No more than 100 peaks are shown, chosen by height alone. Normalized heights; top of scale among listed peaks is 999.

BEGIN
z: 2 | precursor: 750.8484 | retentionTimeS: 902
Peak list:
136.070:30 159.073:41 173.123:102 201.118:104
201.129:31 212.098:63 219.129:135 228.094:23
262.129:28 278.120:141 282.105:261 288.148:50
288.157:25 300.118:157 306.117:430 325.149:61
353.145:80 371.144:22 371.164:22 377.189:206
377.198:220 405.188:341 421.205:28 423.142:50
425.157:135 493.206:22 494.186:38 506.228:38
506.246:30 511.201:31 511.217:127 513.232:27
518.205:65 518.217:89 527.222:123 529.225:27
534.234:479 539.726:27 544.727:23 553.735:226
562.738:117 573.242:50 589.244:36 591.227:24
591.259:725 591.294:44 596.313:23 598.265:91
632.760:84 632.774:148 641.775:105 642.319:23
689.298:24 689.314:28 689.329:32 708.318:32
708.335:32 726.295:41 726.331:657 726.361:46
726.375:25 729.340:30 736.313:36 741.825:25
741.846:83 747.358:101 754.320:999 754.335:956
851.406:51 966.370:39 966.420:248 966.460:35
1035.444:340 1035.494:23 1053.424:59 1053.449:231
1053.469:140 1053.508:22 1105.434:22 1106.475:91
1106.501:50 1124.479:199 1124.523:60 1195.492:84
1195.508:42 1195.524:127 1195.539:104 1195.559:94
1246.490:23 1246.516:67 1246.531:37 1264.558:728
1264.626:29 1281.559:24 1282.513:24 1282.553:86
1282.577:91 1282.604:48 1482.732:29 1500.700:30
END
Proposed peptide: (pyro)-QGHVEGYPDSAASLS
Estimated probability: 99%
Theoretical neutral mass: 1499.6529 Da
Cleavages seen: 11 of 14
Protein: Disintegrin and metalloproteinase domain-containing protein 8 (ADAM8, P78325)
Location: 108-122
Taxon: Homo sapiens
Measured neutral mass: 1499.682 Da
Stretches of unproven order: Q1-H3, L14-S15
Labelled peaks: 754.320 is b7; 1264.558 is b13-H2O; 591.259 is b6; 726.331 is a7; 534.234 is b5; 306.117 is b3; 405.188 is b4; 1035.444 is b10-H2O; 282.105 is int. PDS-H2O; 966.420 is b9; 553.735 is b11-H2O^2; 377.198 is y4; 1124.479 is b11; 300.118 is int. PDS; 278.120 is a3; 219.129 is y2; 527.222 is b10^2; 562.738 is b11^2; 641.775 is b13^2; 201.118 is y2-H2O; 1195.539 is y12; 747.358 is y8; 1106.475 is b11-H2O; 598.265 is b12^2; 518.217 is b10-H2O^2; 1282.553 is b13; 632.760 is b13-H2O^2; 1053.424 is b10; 851.406 is b8; 573.242 is b6-H2O; 1195.508 is b12; 736.313 is b7-H2O; 589.244 is b12-H2O^2; 201.129 is int. SL; 506.246 is a5; 729.340 is y8-H2O; 689.314 is b14-H2O^2; 529.225 is int. PDSAAS; 741.825 is precursor-H2O^2; 288.157 is y3-H2O; 371.164 is int. PDSA

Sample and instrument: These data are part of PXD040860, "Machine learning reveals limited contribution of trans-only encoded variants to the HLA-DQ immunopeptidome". The material is from Homo sapiens. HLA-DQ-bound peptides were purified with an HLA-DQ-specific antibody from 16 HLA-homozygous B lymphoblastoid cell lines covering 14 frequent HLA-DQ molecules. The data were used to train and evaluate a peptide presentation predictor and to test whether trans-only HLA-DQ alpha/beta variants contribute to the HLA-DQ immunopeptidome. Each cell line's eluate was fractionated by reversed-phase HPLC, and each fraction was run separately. The experiment did not involve protease digestion of the sample. Instrument of acquisition: TripleTOF 5600.